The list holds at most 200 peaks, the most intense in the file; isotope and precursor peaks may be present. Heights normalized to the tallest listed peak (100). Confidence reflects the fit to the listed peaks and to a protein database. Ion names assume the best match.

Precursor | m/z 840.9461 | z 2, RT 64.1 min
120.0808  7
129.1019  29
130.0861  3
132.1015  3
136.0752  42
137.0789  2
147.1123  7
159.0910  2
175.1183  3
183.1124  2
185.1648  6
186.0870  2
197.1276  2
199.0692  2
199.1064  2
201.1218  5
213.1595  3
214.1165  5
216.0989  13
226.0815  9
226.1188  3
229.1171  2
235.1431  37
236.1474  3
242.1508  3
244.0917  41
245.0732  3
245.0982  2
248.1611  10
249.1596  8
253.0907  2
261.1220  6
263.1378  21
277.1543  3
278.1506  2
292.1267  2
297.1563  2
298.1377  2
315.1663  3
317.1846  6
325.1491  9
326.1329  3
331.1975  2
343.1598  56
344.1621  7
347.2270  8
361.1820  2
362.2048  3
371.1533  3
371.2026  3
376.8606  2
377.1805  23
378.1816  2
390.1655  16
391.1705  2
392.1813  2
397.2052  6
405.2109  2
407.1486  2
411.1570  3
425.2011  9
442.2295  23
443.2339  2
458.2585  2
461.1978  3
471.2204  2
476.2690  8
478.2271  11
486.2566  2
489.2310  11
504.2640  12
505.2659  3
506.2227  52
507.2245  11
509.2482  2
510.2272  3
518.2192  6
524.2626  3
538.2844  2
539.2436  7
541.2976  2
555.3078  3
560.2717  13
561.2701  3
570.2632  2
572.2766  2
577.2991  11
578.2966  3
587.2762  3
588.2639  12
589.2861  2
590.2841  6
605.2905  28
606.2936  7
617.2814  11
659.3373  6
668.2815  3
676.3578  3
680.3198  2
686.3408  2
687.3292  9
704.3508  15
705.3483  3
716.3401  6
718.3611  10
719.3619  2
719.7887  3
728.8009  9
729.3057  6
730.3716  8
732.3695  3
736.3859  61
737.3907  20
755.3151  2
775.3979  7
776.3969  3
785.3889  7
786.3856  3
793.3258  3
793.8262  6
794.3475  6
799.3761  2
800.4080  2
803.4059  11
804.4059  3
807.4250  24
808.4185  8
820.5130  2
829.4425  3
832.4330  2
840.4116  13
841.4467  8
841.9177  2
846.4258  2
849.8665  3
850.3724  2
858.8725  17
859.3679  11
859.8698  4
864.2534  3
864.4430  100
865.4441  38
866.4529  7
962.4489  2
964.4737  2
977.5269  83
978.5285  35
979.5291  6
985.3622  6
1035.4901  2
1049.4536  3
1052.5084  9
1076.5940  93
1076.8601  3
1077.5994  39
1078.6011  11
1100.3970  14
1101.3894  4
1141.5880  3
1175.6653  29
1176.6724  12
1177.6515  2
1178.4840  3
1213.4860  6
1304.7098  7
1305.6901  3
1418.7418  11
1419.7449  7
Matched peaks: 147.1123 [y(1)+ +K]; 248.1611 [y(2)+ +T]; 347.2270 [y(3)+ +V]; 476.2690 [y(4)+ +E]; 736.3859 [y(6)+ +PY]; 807.4250 [y(7)+ +A]; 864.4430 [y(8)+ +G]; 977.5269 [y(9)+ +I]; 1076.5940 [y(10)+ +V]; 1175.6653 [y(11)+ +V]; 1304.7098 [y(12)+ +E]; 1418.7418 [y(13)+ +N]; 263.1378 [b(2)+ +YV]; 377.1805 [b(3)+ +N]; 506.2227 [b(4)+ +E]; 605.2905 [b(5)+ +V]; 129.1019 [y(1)-H2O+]; 130.0861 [y(1)-NH3+]; 458.2585 [y(4)-H2O+]; 846.4258 [y(8)-H2O+]; 587.2762 [b(5)-H2O+]; 588.2639 [b(5)-NH3+]; 687.3292 [b(6)-NH3+]; 235.1431 [a(2)+]; 478.2271 [a(4)+]; 577.2991 [a(5)+]; 832.4330 [precursor-NH3++]; 183.1124 [internal VT-H2O]; 185.1648 [internal VI-CO]; 201.1218 [internal VT]; 213.1595 [internal VI]; 214.1165 [internal VN]; 216.0989 [internal NE-CO]; 226.0815 [internal NE-H2O]; 226.1188 [internal GAP]; 229.1171 [internal EV]; 242.1508 [internal IGA]; 244.0917 [internal NE]; 261.1220 [internal PY]; 325.1491 [internal VNE-H2O]; 343.1598 [internal VNE]; 390.1655 [internal PYE]; 392.1813 [internal YEV]; 442.2295 [internal VNEV]; 461.1978 [internal APYE]; 489.2310 [internal PYEV]; 590.2841 [internal PYEVT]; 136.0752 [immonium Y]; 137.0789 [immonium Y 13C]; 236.1474 [a(2)+ 13C]; 344.1621 [internal VNE 13C]; 378.1816 [b(3)+ 13C]; 391.1705 [internal PYE 13C]; 443.2339 [internal VNEV 13C]; 507.2245 [b(4)+ 13C]; 606.2936 [b(5)+ 13C]; 737.3907 [y(6)+ 13C]; 865.4441 [y(8)+ 13C]; 866.4529 [y(8)+ 13C2]; 978.5285 [y(9)+ 13C]; 979.5291 [y(9)+ 13C2]; 1077.5994 [y(10)+ 13C]; 1078.6011 [y(10)+ 13C2]; 1176.6724 [y(11)+ 13C]; 1419.7449 [y(13)+ 13C]
Possible identities:
- YVNEVVIGAPYEVTK (very strong, 99%)
Modified residues: none; Theoretical neutral mass: 1679.8770 Da; Precursor mass error: +0.4 ppm; Share of listed intensity explained: 72%; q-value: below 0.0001; From protein: ethanolamine-phosphate cytidylyltransferase (100117898, A0A7M7G492); Location: 264-278; Protein's organism: Nasonia vitripennis
Further peaks fit a co-eluting peptide: LYQGAGGGVPPTGGEESDDDLKDEL, 3+, precursor 840.38. Ions: 132.1015 [y(1)+]; 277.1543 [b(2)+]; 405.2109 [b(3)+]; 504.2640 [y(4)+]; 732.3695 [y(6)+]; 803.4059 [b(9)+]; 1049.4536 [y(9)+]

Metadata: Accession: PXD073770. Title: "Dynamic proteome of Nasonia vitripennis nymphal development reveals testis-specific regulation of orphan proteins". The sample analysed here came from Nasonia vitripennis. Digestion was done with trypsin. What were the spectra measured on? Q Exactive HF.